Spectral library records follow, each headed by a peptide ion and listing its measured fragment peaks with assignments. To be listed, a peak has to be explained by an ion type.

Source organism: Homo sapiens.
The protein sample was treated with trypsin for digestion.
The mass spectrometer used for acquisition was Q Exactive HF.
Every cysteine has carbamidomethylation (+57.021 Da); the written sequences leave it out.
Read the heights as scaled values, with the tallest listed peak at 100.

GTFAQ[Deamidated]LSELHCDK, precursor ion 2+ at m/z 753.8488
110.071 16 imm(H)
120.081 100 imm(F)
129.102 32 y1-H2O
130.086 9 y1-NH3
131.081 7 a2
133.042 6 imm(C(cam))
141.066 6 b2-H2O
147.113 17 y1
159.076 7 b2
173.128 5 int(LS-CO)
191.117 7 int(FA-CO)
201.123 6 int(LS)
219.113 9 int(FA)
221.128 5 int(TF-CO)
249.125 4 int(TF)
262.140 7 y2
288.134 63 b3-H2O
298.095 4 int(HC)
302.149 7 int(TFA-H2O)
306.144 11 b3
320.159 5 int(TFA)
377.180 5 b4
422.168 28 y3
467.224 4 int(SELH)
559.228 32 y4
672.310 17 y5
801.354 9 y6
870.374 4 y7-H2O
888.385 25 y7
983.455 5 y8-H2O
1001.470 13 y8
1085.517 4 b10
1130.513 30 y9
ID confidence: near certain

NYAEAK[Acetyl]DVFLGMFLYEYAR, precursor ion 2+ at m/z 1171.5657
175.120 24 y1
187.108 6 int(DV-CO)
201.087 9 int(AE)
215.104 6 int(DV)
242.150 10 int(AK[Acetyl])
246.157 13 y2
250.119 35 a2
272.125 11 int(AEA)
278.113 48 b2
286.139 5 int(K[Acetyl]D)
332.123 7 b3-NH3
349.152 34 b3
353.184 12 int(EAK[Acetyl]-H2O)
362.170 8 int(DVF)
371.191 9 int(EAK[Acetyl])
409.220 22 y3
450.197 6 a4
461.167 7 b4-NH3
478.194 19 b4
520.253 6 y4-H2O
521.235 8 y4-NH3
538.260 19 y4
549.228 8 b5
701.328 32 y5
719.338 11 b6
814.410 21 y6
834.365 7 b7
916.410 7 b8-NH3
933.441 8 b8
961.479 41 y7
1092.523 16 y8
1149.540 100 y9
1262.625 44 y10
1409.697 67 y11
1508.749 27 y12
1623.788 85 y13
1624.786 95 b14-NH3
1793.888 20 y14
1794.894 24 y14 13C
1864.912 21 y15
2064.991 9 y17
ID confidence: very likely